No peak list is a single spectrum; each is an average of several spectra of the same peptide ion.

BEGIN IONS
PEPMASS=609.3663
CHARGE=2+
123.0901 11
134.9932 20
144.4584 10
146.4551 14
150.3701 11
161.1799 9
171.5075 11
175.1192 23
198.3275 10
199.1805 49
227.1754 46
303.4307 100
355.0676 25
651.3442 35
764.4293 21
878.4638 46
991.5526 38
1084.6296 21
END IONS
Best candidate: LLLNITLFDR, 99%
Modifications: none
Intensity explained: 52%
Backbone bonds with an ion: 5 of 9
Residues whose order the peaks leave open: T6-D9
Peak annotations: 175.1192 = y1, 199.1805 = a2, 227.1754 = b2, 651.3442 = y5, 764.4293 = y6, 878.4638 = y7, 991.5526 = y8

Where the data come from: Origin (species): Escherichia coli. Peptides were fragmented with HCD.